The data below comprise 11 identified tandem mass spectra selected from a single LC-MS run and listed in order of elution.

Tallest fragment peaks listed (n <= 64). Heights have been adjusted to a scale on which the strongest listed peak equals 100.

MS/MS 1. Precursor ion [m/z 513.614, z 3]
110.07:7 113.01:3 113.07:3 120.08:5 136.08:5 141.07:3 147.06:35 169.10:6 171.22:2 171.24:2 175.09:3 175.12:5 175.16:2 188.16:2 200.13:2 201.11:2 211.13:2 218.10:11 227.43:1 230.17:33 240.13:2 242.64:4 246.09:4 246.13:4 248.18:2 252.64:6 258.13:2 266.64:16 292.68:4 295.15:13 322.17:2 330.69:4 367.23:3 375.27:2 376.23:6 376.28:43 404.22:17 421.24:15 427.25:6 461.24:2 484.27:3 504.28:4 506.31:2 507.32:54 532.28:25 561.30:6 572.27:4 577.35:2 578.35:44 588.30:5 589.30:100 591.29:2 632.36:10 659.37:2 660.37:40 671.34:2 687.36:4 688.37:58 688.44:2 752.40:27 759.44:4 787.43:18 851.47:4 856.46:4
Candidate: [+229.1629]-C[+71.0371]QGVVC[+71.0371]AMK[+229.1629] (fairly confident)
Annotated peaks: 218.10: int. C[+71.0371]A-28, 230.17: whole tag, 246.09: int. C[+71.0371]A, 376.23: a1, 376.28: y1, 404.22: b1, 504.28: y7^2, 507.32: y2, 532.28: b2, 561.30: a3, 572.27: b3-17, 578.35: y3, 589.30: b3, 660.37: a4, 671.34: b4-17, 688.37: b4, 752.40: y4, 759.44: a5, 787.43: b5, 851.47: y5

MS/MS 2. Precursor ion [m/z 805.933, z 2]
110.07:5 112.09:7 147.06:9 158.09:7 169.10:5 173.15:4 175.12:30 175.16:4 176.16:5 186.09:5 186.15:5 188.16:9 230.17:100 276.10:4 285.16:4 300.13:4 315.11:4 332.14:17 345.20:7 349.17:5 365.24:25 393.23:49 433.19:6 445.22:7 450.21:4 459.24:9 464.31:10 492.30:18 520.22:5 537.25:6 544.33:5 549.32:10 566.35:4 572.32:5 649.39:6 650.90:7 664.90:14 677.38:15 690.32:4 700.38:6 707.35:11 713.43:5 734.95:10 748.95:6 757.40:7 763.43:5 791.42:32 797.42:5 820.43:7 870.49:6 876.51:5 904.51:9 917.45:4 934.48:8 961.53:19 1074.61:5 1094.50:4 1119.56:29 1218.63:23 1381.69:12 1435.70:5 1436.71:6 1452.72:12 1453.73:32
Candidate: [+229.1629]-YVGQNIGLSTC[+71.0371]R (fairly confident)
Annotated peaks: 112.09: imm. R-17, 158.09: y1-17, 175.12: y1, 186.09: int. GQ, 230.17: whole tag, 276.10: int. TC[+71.0371], 285.16: int. VGQ, 300.13: int. GQN, 332.14: y2-17, 349.17: y2, 365.24: a1, 393.23: b1, 433.19: y3-17, 450.21: y3, 464.31: a2, 492.30: b2, 520.22: y4-17, 537.25: y4, 549.32: b3, 649.39: a4, 677.38: b4, 690.32: y6-17, 707.35: y6, 763.43: a5, 791.42: b5, 797.42: precursor-17^2, 820.43: y7, 876.51: a6, 904.51: b6, 917.45: y8-17, 934.48: y8, 961.53: b7, 1074.61: b8, 1119.56: y10, 1218.63: y11

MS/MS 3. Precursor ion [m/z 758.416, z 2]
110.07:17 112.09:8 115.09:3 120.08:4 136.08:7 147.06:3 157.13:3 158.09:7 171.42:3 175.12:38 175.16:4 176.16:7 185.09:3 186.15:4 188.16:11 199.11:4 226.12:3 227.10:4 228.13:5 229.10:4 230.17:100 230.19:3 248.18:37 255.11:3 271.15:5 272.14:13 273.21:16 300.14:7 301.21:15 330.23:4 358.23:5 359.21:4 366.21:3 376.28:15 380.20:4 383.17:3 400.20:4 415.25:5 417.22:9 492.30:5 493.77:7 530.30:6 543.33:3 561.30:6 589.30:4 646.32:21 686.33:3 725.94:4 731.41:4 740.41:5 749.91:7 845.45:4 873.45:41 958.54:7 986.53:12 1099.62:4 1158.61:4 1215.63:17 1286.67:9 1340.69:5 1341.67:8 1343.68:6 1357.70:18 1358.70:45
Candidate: [+229.1629]-AGGC[+71.0371]GLNLIGANR (fairly confident)
Annotated peaks: 112.09: imm. R-17, 158.09: y1-17, 175.12: y1, 230.17: whole tag, 271.15: y2-18, 272.14: y2-17, 273.21: a1, 301.21: b1, 330.23: a2, 358.23: b2, 400.20: y4-17, 415.25: b3, 417.22: y4, 530.30: y5, 561.30: a4, 589.30: b4, 646.32: b5, 740.41: y7-17, 749.91: precursor-17^2, 845.45: a7, 873.45: b7, 958.54: a8, 986.53: b8, 1099.62: b9, 1158.61: y11, 1215.63: y12

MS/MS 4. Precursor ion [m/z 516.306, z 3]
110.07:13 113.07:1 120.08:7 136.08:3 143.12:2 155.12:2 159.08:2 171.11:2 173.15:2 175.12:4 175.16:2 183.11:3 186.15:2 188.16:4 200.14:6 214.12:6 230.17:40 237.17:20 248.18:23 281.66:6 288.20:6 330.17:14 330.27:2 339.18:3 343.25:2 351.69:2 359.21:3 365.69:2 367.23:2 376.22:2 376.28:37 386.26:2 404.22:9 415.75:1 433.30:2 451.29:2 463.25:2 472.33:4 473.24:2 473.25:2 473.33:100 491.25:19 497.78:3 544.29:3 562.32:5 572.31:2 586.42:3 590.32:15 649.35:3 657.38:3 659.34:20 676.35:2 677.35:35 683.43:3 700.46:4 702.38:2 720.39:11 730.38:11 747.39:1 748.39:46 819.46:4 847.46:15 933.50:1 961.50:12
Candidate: [+229.1629]-C[+71.0371]SVSAVNLPK[+229.1629] (fairly confident)
Annotated peaks: 143.12: int. AV-28, 159.08: int. SA, 171.11: int. AV, 214.12: int. VN, 230.17: whole tag, 237.17: y2^2, 376.22: a1, 376.28: y1, 404.22: b1, 463.25: a2, 473.24: b2-18, 473.33: y2, 491.25: b2, 562.32: a3, 572.31: b3-18, 586.42: y3, 590.32: b3, 649.35: a4, 659.34: b4-18, 677.35: b4, 683.43: y4-17, 700.46: y4, 720.39: a5, 730.38: b5-18, 748.39: b5, 819.46: a6, 847.46: b6, 933.50: a7, 961.50: b7

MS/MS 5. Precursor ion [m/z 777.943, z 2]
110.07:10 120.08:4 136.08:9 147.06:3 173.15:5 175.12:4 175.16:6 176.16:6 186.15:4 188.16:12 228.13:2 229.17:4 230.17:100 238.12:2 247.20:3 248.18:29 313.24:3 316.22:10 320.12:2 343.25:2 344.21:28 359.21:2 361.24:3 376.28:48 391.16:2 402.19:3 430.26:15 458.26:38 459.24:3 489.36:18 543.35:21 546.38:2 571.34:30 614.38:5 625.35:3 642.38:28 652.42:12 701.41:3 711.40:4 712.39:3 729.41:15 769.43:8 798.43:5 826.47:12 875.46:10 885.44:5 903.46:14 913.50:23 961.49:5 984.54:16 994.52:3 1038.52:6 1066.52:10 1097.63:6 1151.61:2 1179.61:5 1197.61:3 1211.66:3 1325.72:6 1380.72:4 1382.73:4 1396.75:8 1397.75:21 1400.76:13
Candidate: [+229.1629]-NNLASC[+71.0371]YLK[+229.1629] (fairly confident)
Annotated peaks: 136.08: imm. Y, 228.13: int. NL, 230.17: whole tag, 316.22: a1, 344.21: b1, 376.28: y1, 430.26: a2, 458.26: b2, 489.36: y2, 543.35: a3, 571.34: b3, 614.38: a4, 625.35: b4-17, 642.38: b4, 652.42: y3, 701.41: a5, 711.40: b5-18, 712.39: b5-17, 729.41: b5, 769.43: precursor-17^2, 826.47: y4, 875.46: a6, 885.44: b6-18, 903.46: b6, 913.50: y5, 984.54: y6, 1038.52: a7, 1066.52: b7, 1097.63: y7, 1151.61: a8, 1179.61: b8, 1211.66: y8

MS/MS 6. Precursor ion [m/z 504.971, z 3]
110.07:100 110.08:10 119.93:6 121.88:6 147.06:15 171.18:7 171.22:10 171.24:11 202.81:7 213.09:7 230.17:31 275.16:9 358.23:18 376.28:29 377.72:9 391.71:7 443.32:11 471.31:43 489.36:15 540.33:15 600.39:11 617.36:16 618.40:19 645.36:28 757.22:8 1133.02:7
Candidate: [+229.1629]-GALC[+71.0371]HLELK[+229.1629] (fairly confident)
Annotated peaks: 110.07: imm. H, 230.17: whole tag, 358.23: b2, 376.28: y1, 391.71: b5^2, 443.32: a3, 471.31: b3, 489.36: y2, 600.39: y3-18, 617.36: a4, 618.40: y3, 645.36: b4

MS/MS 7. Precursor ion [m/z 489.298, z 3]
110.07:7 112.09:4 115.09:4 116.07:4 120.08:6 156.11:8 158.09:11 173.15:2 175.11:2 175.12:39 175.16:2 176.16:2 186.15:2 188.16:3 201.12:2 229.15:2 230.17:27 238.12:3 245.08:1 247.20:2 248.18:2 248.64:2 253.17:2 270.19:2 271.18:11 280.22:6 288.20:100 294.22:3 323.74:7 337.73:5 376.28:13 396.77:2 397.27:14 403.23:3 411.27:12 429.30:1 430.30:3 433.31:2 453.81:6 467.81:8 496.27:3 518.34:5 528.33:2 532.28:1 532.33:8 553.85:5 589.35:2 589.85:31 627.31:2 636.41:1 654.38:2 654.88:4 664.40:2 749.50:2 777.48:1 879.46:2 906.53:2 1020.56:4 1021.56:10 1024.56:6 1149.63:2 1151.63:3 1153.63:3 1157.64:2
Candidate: [+229.1629]-K[+229.1629]SFLEDIR (confident)
Stretches of unproven order: none
Annotated peaks: 112.09: imm. R-17, 120.08: imm. F, 158.09: y1-17, 175.12: y1, 230.17: whole tag, 245.08: int. ED, 270.19: y2-18, 271.18: y2-17, 288.20: y2, 294.22: b1^2, 337.73: b2^2, 403.23: y3, 411.27: b3^2, 467.81: b4^2, 532.33: b5^2, 589.85: b6^2, 879.46: y7

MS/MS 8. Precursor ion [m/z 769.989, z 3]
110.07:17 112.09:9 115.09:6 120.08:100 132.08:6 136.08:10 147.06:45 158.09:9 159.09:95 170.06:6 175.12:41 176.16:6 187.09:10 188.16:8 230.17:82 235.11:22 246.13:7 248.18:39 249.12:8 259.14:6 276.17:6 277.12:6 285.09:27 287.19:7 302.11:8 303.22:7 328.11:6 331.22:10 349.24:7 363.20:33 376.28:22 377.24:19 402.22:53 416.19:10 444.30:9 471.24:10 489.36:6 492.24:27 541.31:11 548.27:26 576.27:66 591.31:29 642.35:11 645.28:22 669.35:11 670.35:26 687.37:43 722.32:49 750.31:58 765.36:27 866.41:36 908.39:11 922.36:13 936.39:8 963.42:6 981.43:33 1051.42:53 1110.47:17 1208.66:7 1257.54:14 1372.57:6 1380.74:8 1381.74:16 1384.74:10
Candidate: [+229.1629]-GDC[+71.0371]C[+71.0371]WDFEDTC[+71.0371]VESTR (fairly confident)
Annotated peaks: 112.09: imm. R-17, 120.08: imm. F, 158.09: y1-17, 159.09: imm. W, 175.12: y1, 230.17: whole tag, 249.12: int. FE-28, 259.14: y2-17, 276.17: y2, 277.12: int. FE, 287.19: b1, 302.11: int. WD, 363.20: y3, 402.22: b2, 492.24: y4, 548.27: a3, 576.27: b3, 591.31: y5, 722.32: a4, 750.31: b4, 765.36: y6, 866.41: y7, 908.39: a5, 936.39: b5, 963.42: y8-18, 981.43: y8, 1051.42: b6, 1110.47: y9, 1257.54: y10, 1372.57: y11

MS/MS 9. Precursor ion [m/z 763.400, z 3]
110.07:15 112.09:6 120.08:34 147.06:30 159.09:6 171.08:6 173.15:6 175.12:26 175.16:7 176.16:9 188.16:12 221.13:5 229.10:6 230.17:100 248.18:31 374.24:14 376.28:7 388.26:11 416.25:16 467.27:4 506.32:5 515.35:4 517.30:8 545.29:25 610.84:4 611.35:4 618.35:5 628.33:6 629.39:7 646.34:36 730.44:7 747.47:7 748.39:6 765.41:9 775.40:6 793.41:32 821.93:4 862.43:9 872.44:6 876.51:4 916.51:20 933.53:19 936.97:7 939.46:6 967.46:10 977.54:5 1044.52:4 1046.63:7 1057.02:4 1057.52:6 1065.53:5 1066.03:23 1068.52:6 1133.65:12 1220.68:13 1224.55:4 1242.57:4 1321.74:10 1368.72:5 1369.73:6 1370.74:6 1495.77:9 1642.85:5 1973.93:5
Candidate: [+229.1629]-WETFC[+71.0371]TSSLGETNK[+229.1629]R (fairly confident)
Annotated peaks: 112.09: imm. R-17, 120.08: imm. F, 159.09: imm. W, 175.12: y1, 230.17: whole tag, 374.24: y4^2, 388.26: a1, 416.25: b1, 467.27: y6^2, 515.35: y2-17, 517.30: a2, 545.29: b2, 610.84: y9^2, 611.35: y9^2 M+1, 618.35: a3, 628.33: b3-18, 629.39: y3-17, 646.34: b3, 730.44: y4-17, 747.47: y4, 748.39: y11^2, 765.41: a4, 775.40: b4-18, 793.41: b4, 821.93: y12^2, 872.44: y13^2, 876.51: y5, 916.51: y6-17, 933.53: y6, 936.97: y14^2, 939.46: a5, 967.46: b5, 1133.65: y8, 1220.68: y9, 1224.55: b8-18, 1242.57: b8, 1321.74: y10, 1495.77: y11, 1642.85: y12

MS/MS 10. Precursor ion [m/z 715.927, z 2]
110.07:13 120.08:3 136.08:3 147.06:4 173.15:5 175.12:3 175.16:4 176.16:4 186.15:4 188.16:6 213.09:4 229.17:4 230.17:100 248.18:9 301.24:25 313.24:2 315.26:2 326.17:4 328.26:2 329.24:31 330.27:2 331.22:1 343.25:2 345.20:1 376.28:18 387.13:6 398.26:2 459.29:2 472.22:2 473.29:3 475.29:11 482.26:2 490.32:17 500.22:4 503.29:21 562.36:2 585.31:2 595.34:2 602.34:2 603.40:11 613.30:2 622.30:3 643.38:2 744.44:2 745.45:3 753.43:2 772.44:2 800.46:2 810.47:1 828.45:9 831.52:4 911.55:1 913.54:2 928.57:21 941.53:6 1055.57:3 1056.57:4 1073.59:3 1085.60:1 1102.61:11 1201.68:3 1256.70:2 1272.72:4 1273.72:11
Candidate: [+229.1629]-VC[+71.0371]PDLLNK[+229.1629] (fairly confident)
Annotated peaks: 213.09: int. PD, 230.17: whole tag, 301.24: a1, 326.17: int. PDL, 329.24: b1, 376.28: y1, 387.13: int. C[+71.0371]PD, 473.29: y2-17, 475.29: a2, 490.32: y2, 500.22: int. C[+71.0371]PDL, 503.29: b2, 603.40: y3, 800.46: a5, 828.45: b5, 831.52: y5, 911.55: y6-17, 913.54: a6, 928.57: y6, 941.53: b6, 1055.57: b7, 1085.60: y7-17, 1102.61: y7

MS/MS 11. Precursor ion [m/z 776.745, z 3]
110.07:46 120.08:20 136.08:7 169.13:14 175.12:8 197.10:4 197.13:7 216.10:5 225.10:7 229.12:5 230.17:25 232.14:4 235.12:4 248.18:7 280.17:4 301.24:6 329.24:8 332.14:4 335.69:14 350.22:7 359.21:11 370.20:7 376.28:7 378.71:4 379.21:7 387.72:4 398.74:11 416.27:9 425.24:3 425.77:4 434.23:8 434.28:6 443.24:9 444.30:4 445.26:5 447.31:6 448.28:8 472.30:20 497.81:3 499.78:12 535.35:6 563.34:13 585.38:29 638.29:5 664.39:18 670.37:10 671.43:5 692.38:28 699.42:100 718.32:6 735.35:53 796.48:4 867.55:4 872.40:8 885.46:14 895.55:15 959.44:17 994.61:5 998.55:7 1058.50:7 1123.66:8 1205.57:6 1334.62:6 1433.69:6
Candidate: [+229.1629]-ELLNPVVEFVSHPSTTC[+71.0371]R (fairly confident)
Annotated peaks: 110.07: imm. H, 120.08: imm. F, 169.13: int. PV-28, 175.12: y1, 197.10: int. SH-28, 197.13: int. PV, 225.10: int. SH, 229.12: int. VE, 230.17: whole tag, 235.12: int. HP, 332.14: y2-17, 359.21: b1, 425.24: int. PVVE, 444.30: a2, 472.30: b2, 585.38: b3, 638.29: y5, 671.43: a4, 699.42: b4, 718.32: y6-17, 735.35: y6, 796.48: b5, 867.55: a6, 872.40: y7, 895.55: b6, 959.44: y8, 994.61: b7, 1058.50: y9, 1123.66: b8, 1205.57: y10, 1334.62: y11, 1433.69: y12

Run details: Sample species: Homo sapiens. The sample: strain: HUDEP2; material: cells; mixed conditions: wild type and HBB knockout. The enzyme used for digestion was trypsin. Spectra were acquired by HCD fragmentation; the instrument was LTQ Orbitrap.